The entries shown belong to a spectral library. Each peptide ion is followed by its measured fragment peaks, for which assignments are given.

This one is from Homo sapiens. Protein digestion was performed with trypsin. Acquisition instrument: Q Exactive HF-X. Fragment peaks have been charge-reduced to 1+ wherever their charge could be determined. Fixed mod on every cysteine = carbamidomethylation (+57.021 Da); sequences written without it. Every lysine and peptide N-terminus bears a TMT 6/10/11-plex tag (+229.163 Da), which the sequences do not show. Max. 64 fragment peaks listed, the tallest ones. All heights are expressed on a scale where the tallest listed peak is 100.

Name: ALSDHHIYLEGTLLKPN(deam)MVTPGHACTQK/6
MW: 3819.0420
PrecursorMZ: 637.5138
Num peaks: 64
110.071 70 H immonium
120.081 3
136.076 3 Y immonium
175.119 7
213.087 7 internal PN(deam)
230.170 33 cleaved tag
257.140 2
285.135 3
292.140 3 internal PGH
329.240 3
344.128 3 internal PN(deam)M
360.199 5
376.276 7 y(1)
386.260 10
430.250 3
471.350 6 internal LK
504.334 3 y(2)
524.283 5
543.334 4
605.383 4 y(3)
612.356 5
616.352 13 b(4)
653.326 5
683.394 6
701.404 28
753.410 18 b(5)
765.414 10 y(4)
786.494 2
813.357 22
814.488 31
835.913 4 y(13)++
836.456 9 y(5)
845.470 3
862.474 8 a(6)
872.460 2 b(6)-H2O
890.469 36 b(6)
914.568 3
951.547 13
960.425 35
973.510 6 y(6)
975.560 4 a(7)
985.543 3 b(7)-H2O
1003.553 22 b(7)
1097.484 25
1109.572 3 y(8)-H2O
1116.634 5
1127.584 30 y(8)
1138.622 3 a(8)
1166.617 23 b(8)
1228.634 8 y(9)
1258.721 8
1273.760 100
1279.702 8 b(9)
1408.742 7 b(10)
1458.740 3 y(11)
1465.765 6 b(11)
1470.722 2
1548.802 12 b(12)-H2O
1573.771 2 y(12)
1633.893 3
1892.955 3
1910.970 44
1912.092 12
2141.165 4 y(15)
P(correct): 0.98